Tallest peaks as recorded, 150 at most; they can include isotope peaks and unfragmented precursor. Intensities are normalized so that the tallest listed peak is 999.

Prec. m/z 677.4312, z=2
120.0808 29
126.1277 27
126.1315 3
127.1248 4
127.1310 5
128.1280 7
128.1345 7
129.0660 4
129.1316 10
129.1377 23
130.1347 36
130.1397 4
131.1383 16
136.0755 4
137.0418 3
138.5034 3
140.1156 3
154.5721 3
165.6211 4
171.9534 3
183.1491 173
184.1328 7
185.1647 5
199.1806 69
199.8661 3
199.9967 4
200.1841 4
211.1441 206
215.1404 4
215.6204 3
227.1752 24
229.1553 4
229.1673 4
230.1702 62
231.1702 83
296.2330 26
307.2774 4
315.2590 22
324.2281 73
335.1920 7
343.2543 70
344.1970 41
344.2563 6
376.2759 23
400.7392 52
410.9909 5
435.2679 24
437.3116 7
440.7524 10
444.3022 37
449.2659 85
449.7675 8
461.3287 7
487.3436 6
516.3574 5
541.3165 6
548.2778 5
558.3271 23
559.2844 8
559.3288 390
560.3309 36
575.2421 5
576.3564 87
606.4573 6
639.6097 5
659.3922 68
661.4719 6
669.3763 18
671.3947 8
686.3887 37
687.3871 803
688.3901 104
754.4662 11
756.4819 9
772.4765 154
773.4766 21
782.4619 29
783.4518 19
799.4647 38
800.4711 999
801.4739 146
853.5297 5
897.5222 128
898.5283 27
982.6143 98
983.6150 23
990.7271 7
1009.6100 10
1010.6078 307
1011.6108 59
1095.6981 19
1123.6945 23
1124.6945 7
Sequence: [TMT6plex]-LTDQLPLIIV (prob. 99%)
Elemental formula: C61[13C]4H113N12[15N]O17
Mass error: -0.3 ppm
Explained intensity: 87%
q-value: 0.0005
Specificity: one end was not made by the enzyme
Order not fixed by the main ion series: I9-V10
Fragment ions: 126.1277 = reporter ion, 126.1315 = reporter ion, 127.1248 = reporter ion, 127.1310 = reporter ion, 128.1280 = reporter ion, 128.1345 = reporter ion, 129.1316 = reporter ion, 129.1377 = reporter ion, 130.1347 = reporter ion, 130.1397 = reporter ion, 131.1383 = reporter ion, 183.1491 = internal-LP-CO, 199.1806 = internal-LI-CO, 200.1841 = internal-LI-CO isotope, 211.1441 = internal-LP, 227.1752 = internal-LI, 230.1702 = intact tag, 231.1702 = y2, 315.2590 = a1, 324.2281 = internal-LPL, 343.2543 = b1, 344.2563 = b1 isotope, 437.3116 = internal-LPLI, 444.3022 = b2, 541.3165 = b3-H2O, 559.3288 = b3, 560.3309 = b3 isotope, 659.3922 = a4, 669.3763 = b4-H2O, 687.3871 = b4, 688.3901 = b4 isotope, 772.4765 = a5, 773.4766 = a5 isotope, 782.4619 = b5-H2O, 783.4518 = b5-NH3, 800.4711 = b5, 801.4739 = b5 isotope, 897.5222 = b6, 898.5283 = b6 isotope, 982.6143 = a7, 983.6150 = a7 isotope, 1010.6078 = b7, 1011.6108 = b7 isotope, 1095.6981 = a8, 1123.6945 = b8, 1124.6945 = b8 isotope

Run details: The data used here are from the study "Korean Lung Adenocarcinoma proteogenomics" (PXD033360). Sample origin: Homo sapiens. Sample conditions: material: lung tissue; clinical group: never-smoker lung adenocarcinoma without EGFR or ALK alteration; extract: tryptic peptides, high-pH reversed-phase fraction, global proteome; fraction: 13. enzyme=trypsin. Which instrument and fragmentation? Q Exactive and HCD.